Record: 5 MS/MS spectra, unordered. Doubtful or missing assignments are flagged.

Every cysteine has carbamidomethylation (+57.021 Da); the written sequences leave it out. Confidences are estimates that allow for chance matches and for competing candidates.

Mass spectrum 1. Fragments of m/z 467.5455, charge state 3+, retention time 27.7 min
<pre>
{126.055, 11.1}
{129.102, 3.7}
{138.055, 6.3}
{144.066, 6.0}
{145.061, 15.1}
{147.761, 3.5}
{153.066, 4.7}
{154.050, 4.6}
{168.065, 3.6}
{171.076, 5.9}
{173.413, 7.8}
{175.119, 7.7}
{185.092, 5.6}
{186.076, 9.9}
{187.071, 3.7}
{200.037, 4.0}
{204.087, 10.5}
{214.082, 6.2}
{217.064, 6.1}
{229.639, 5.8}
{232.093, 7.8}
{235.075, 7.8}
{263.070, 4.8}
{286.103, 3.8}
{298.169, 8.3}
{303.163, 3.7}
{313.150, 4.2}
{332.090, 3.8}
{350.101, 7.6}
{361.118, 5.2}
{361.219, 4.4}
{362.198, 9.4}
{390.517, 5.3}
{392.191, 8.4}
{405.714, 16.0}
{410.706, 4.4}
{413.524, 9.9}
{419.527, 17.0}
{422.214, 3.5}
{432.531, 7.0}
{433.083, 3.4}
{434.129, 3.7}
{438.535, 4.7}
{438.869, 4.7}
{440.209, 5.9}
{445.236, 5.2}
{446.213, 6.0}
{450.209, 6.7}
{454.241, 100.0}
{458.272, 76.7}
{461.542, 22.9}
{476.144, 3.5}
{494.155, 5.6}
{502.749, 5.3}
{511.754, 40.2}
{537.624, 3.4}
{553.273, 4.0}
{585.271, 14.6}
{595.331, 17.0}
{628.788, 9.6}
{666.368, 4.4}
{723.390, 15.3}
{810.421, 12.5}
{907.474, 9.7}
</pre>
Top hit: SGSM[+15.9949]DPSGAHPSVR (99%)
Molecular formula: C55H89N19O22S; Precursor neutral mass: 1399.615 Da
Peak identities:
b2: 145.061
y1: 175.119
internal PS: 185.092
b3-H2O: 214.082
internal SM[+15.9949]-H2O: 217.064
y4++: 229.639
b3: 232.093
internal SM[+15.9949]: 235.075
internal M[+15.9949]D: 263.070
y5++: 298.169
internal PSGA: 313.150
internal SM[+15.9949]D-H2O: 332.090
internal SM[+15.9949]D: 350.101
b4-H2O: 361.118
y3: 361.219
y7++: 362.198
y11+++: 390.517
y8++: 405.714
y12+++: 419.527
y13+++: 438.535
y13+++ isotope: 438.869
y9-H2O++: 445.236
precursor-CH4SO+++: 446.213
internal PSGAH: 450.209
y9++: 454.241
y4: 458.272
precursor-H2O+++: 461.542
b5-H2O: 476.144
b5: 494.155
y10-H2O++: 502.749
y10++: 511.754
y11-CH4SO++: 553.273
y11++: 585.271
y5: 595.331
y12++: 628.788
y6: 666.368
y7: 723.390
y8: 810.421
y9: 907.474

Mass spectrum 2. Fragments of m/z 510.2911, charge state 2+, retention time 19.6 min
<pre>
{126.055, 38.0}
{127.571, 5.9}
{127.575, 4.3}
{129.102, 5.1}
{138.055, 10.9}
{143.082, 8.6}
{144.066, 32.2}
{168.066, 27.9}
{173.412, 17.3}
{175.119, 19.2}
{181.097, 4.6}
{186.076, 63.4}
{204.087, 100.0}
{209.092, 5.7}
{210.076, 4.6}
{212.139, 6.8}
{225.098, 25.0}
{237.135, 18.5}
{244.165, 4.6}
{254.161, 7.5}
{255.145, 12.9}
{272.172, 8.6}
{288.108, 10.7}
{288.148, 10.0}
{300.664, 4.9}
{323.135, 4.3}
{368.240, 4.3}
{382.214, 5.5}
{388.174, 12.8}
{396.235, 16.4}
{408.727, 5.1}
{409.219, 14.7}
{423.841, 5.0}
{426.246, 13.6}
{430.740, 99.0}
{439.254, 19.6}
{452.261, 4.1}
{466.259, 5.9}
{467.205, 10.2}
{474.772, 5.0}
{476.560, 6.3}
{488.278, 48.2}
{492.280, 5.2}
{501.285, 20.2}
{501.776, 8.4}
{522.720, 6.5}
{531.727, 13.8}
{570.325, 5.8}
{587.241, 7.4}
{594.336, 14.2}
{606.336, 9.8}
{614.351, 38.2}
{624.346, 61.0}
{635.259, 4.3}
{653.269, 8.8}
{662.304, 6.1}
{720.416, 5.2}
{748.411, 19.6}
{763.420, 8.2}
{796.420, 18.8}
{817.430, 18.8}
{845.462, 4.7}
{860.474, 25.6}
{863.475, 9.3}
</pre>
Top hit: AAPRPTPGPR (99%)
Molecular formula: C44H74N16O12; Precursor neutral mass: 1018.568 Da
Peak identities:
b2: 143.082
y1: 175.119
a3: 212.139
y2-H2O: 254.161
y2-NH3: 255.145
y2: 272.172
a4: 368.240
y7-NH3++: 382.214
b4: 396.235
y4-NH3: 409.219
y4: 426.246
y8-NH3++: 430.740
y8++: 439.254
internal PRPT: 452.261
y9-NH3++: 466.259
y9++: 474.772
precursor-H2O++: 501.285
precursor-NH3++: 501.776
b6: 594.336
y6-H2O: 606.336
y6: 624.346
a8: 720.416
b8: 748.411
y7-NH3: 763.420
b9: 845.462
y8-NH3: 860.474

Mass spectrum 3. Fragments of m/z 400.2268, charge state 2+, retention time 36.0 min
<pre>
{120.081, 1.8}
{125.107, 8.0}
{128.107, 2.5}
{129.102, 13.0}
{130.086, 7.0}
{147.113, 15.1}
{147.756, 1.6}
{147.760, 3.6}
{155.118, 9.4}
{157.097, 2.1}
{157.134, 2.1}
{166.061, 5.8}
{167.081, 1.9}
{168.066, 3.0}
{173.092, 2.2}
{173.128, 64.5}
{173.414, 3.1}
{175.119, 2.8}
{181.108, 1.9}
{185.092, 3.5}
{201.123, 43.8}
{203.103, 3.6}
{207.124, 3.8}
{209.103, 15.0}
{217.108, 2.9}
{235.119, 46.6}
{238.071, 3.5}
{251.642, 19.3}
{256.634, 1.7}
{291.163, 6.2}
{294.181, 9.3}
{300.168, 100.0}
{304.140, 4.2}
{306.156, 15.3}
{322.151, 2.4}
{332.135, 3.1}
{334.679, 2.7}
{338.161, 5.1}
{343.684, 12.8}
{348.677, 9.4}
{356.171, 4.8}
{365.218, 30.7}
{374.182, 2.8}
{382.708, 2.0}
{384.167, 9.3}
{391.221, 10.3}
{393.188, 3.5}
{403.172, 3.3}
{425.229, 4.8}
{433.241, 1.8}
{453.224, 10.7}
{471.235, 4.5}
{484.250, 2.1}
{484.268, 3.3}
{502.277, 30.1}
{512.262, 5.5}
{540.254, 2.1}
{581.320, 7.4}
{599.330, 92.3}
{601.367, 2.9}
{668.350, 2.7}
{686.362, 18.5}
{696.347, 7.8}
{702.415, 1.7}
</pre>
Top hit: LSPHAFK (99%)
Molecular formula: C38H58N10O9; Precursor neutral mass: 798.439 Da
Peak identities:
F immonium: 120.081
y1-H2O: 129.102
y1-NH3: 130.086
y1: 147.113
internal SP-CO: 157.097
internal SP-H2O: 167.081
a2: 173.128
internal HA-CO: 181.108
internal SP: 185.092
b2: 201.123
internal PH-CO: 207.124
internal HA: 209.103
internal PH: 235.119
y4++: 251.642
y2: 294.181
y5++: 300.168
internal SPH-H2O: 304.140
internal PHA: 306.156
internal SPH: 322.151
y6-H2O++: 334.679
y6++: 343.684
internal HAF: 356.171
y3: 365.218
precursor-H2O++: 391.221
internal SPHA: 393.188
internal PHAF: 453.224
y4-H2O: 484.268
y4: 502.277
y5: 599.330
y6-H2O: 668.350
y6: 686.362

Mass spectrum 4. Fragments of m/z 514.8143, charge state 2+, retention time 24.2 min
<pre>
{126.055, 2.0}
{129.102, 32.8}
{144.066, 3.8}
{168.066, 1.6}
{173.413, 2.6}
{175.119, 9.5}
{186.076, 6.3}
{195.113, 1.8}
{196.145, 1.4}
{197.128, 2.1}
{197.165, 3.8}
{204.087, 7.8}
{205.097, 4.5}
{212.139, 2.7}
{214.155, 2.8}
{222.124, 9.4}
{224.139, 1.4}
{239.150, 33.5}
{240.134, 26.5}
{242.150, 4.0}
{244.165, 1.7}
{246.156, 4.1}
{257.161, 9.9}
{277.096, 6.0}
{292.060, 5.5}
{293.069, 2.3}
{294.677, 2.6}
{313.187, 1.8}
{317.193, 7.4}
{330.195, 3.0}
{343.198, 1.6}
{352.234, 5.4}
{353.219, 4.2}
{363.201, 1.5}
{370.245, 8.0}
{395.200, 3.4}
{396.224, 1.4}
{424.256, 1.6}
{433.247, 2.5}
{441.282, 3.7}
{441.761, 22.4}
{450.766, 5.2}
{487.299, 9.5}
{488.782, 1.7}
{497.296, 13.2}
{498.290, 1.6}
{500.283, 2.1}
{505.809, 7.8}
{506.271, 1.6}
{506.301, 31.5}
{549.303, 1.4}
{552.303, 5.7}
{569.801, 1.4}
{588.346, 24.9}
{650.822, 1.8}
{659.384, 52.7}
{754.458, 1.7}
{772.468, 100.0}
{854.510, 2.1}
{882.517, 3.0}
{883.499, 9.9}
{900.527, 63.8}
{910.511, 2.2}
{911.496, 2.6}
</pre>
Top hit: QKIRDQLK (60%) or QKIDRQLK (5%)
Two adjacent residues could be the other way round.
Precursor neutral mass: 1027.614 Da
Peak identities under the best match:
y1-H2O: 129.102
internal QL-CO: 214.155
b2-H2O: 239.150
b2-NH3: 240.134
internal QL: 242.150
b2: 257.161
y5++: 330.195
b3-H2O: 352.234
b3-NH3: 353.219
b3: 370.245
b7-NH3++: 433.247
b7++: 441.761
precursor-H2O++: 505.809
precursor-NH3++: 506.301
y5: 659.384
y6-H2O: 754.458
y6: 772.468
b7: 882.517

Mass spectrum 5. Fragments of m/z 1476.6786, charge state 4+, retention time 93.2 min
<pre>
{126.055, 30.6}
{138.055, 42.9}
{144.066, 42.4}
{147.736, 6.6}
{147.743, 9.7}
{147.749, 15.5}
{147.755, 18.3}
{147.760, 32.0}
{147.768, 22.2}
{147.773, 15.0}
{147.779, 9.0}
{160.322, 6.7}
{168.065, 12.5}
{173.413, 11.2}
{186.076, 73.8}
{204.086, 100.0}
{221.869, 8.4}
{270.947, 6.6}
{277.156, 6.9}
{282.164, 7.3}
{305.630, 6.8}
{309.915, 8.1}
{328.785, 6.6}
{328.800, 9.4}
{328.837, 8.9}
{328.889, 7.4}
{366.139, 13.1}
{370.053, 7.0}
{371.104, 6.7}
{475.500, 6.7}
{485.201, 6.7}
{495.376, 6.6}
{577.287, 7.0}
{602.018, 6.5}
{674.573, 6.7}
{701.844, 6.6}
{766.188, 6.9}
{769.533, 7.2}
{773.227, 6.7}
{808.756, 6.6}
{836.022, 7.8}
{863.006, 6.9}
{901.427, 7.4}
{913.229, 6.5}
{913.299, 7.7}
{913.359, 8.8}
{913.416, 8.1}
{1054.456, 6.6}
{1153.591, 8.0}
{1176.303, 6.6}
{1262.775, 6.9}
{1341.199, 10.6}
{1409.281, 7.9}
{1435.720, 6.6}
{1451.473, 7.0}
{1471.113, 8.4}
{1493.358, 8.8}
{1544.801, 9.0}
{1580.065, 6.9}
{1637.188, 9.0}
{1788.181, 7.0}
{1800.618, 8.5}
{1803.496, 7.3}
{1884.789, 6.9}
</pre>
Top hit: no peptide assigned
Precursor neutral mass: 5902.685 Da

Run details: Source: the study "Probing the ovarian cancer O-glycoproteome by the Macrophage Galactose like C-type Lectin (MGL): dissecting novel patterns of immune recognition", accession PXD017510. The sample is from Homo sapiens. Cell lysate or neuraminidase-treated conditioned medium digested with trypsin, C18 cleanup, neuraminidase, VVA lectin weak affinity chromatography enrichment of Tn glycopeptides, StageTip desalting; nanoLC Orbitrap Fusion with top-5 HCD and ETD fragmentation. Proteins were cut into peptides with trypsin. Spectra were acquired by HCD fragmentation; the instrument was Orbitrap Fusion.